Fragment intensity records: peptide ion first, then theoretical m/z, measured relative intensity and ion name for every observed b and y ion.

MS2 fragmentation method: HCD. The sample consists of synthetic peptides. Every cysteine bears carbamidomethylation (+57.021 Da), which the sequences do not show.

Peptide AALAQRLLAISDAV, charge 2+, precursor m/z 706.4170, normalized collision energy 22
118.086 20 y1
143.081 10 b2
189.123 190 y2
256.166 50 b3
304.150 80 y3
327.203 30 b4
391.182 629 y4
419.269 20 b8^2
454.787 200 b9^2
504.266 160 y5
511.329 370 b10^2
554.846 80 b11^2
575.304 250 y6
611.362 40 b6
612.359 430 b12^2
635.380 20 y12^2
647.878 380 b13^2
688.388 50 y7
724.446 70 b7
837.531 500 b8
908.568 360 b9
957.573 20 y9
1021.652 999 b10
1085.631 20 y10
1108.684 90 b11
1156.668 40 y11
1223.711 60 b12
1294.748 20 b13

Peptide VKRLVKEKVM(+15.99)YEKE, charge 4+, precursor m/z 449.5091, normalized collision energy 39
148.060 999 y1
192.640 60 b3^2
228.171 90 b2
276.155 679 y2
360.913 50 b9^3
362.763 140 b6^2
384.272 340 b3
405.198 180 y3
427.285 80 b7^2
491.332 310 b8^2
497.356 639 b4
540.866 100 b9^2
568.261 170 y4
596.424 230 b5
614.384 240 b10^2
715.297 70 y5
724.519 170 b6
853.562 130 b7
981.657 60 b8

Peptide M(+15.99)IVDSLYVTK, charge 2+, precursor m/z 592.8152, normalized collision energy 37
147.113 400 y1
248.160 999 y2
261.127 480 b2
347.229 579 y3
360.195 390 b3
510.292 619 y4
562.254 20 b5
623.376 110 y5
710.408 340 y6
825.435 549 y7
924.504 669 y8
1037.588 60 y9

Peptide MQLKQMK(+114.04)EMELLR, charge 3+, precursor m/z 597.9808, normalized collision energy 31
175.119 130 y1
260.106 470 b2
288.203 70 y2
331.189 20 y5^2
373.190 70 b3
401.287 130 y3
501.285 30 b4
501.765 40 b7^2
516.779 100 y7^2
530.330 250 y4
566.286 60 b8^2
582.299 80 y8^2
629.344 70 b5
646.328 50 y9^2
661.370 450 y5
710.376 519 y10^2
760.384 110 b6
766.918 999 y11^2
790.413 509 y6
830.947 230 y12^2
1032.551 110 y7
1163.591 100 y8
1291.650 100 y9

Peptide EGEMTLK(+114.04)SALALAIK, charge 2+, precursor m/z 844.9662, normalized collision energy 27
147.113 220 y1
187.071 50 b2
260.197 230 y2
316.114 390 b3
331.234 360 y3
444.318 240 y4
447.154 90 b4
514.827 70 y9^2
515.355 270 y5
548.202 110 b5
571.369 110 y10^2
621.893 170 y11^2
623.311 70 b11^2
628.439 160 y6
661.286 160 b6
679.853 30 b12^2
687.413 240 y12^2
699.476 250 y7
715.371 70 b13^2
751.934 90 y13^2
771.913 30 b14^2
780.445 150 y14^2
786.508 999 y8
903.424 290 b7
990.456 60 b8
1028.646 909 y9
1061.493 40 b9
1141.730 450 y10
1174.577 80 b10
1242.778 440 y11
1245.614 70 b11
1358.698 80 b12
1373.818 80 y12
1429.736 70 b13
1542.820 50 b14

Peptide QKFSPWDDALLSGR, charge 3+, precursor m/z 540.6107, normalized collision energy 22
175.119 40 y1
216.632 40 y4^2
232.140 80 y2
273.174 60 y5^2
319.172 519 y3
366.206 30 y7^2
387.700 90 b6^2
423.719 30 y8^2
432.257 999 y4
445.214 140 b7^2
502.727 210 b8^2
538.246 460 b9^2
545.341 589 y5
565.285 100 y10^2
594.788 240 b10^2
608.801 20 y11^2
616.378 160 y6
651.330 60 b11^2
682.336 30 y12^2
694.846 50 b12^2
731.405 280 y7
746.383 30 y13^2
774.393 30 b6
846.432 220 y8
889.420 30 b7
1004.447 40 b8
1075.484 150 b9
1188.568 30 b10

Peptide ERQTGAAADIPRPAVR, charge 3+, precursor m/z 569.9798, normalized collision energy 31
175.119 120 y1
286.151 30 b2
348.219 50 y6^2
357.680 10 b7^2
404.761 999 y7^2
442.277 40 y4
450.712 20 b9^2
462.275 10 y8^2
497.793 10 y9^2
533.312 30 y10^2
568.830 20 y11^2
597.341 80 y12^2
633.831 10 b12^2
643.316 30 b6
647.865 80 y13^2
711.894 100 y14^2
714.353 30 b7
717.876 20 b14^2
767.410 120 b15^2
785.390 20 b8
900.417 420 b9
1013.501 20 b10

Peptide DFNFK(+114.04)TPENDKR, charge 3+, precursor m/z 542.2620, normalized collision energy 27
175.119 50 y1
263.103 250 b2
266.646 20 y4^2
303.214 180 y2
377.146 160 b3
379.693 280 y6^2
418.241 20 y3
430.217 230 y7^2
434.203 10 b6^2
524.214 40 b4
532.284 80 y4
551.286 450 y8^2
624.820 659 y9^2
661.326 50 y5
681.842 999 y10^2
755.376 20 y11^2
758.379 579 y6
766.352 30 b5
859.427 290 y7
867.400 30 b6
1101.565 30 y8

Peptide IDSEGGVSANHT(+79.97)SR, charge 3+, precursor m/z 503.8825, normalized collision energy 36
175.119 370 y1
229.118 949 b2
262.151 999 y2
290.616 50 y4^2
316.150 80 b3
347.637 100 y5^2
426.672 270 y7^2
443.165 60 y3
476.206 110 y8^2
504.717 60 y9^2
533.227 220 y10^2
641.265 140 y12^2
694.267 140 y5
765.304 170 y6
852.336 529 y7
1008.426 70 y9
1065.447 130 y10

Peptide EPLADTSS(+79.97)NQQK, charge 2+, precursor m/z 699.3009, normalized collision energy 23
147.113 190 y1
227.103 30 b2
275.171 210 y2
340.187 50 b3
403.230 90 y3
411.224 90 b4
517.273 90 y4
526.251 60 b5
529.711 250 y9^2
586.253 330 y10^2
634.780 120 y11^2
684.271 310 y5
771.303 380 y6
872.351 619 y7
987.378 999 y8
1058.415 380 y9
1171.499 90 y10

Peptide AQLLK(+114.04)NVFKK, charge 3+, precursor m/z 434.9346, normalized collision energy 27
147.113 100 y1
200.103 330 b2
275.208 70 y2
313.187 50 b3
422.276 110 y3
439.266 130 y6^2
495.808 320 y7^2
521.345 40 y4
552.350 999 y8^2
616.380 50 y9^2
635.388 110 y5
877.525 120 y6
990.609 40 y7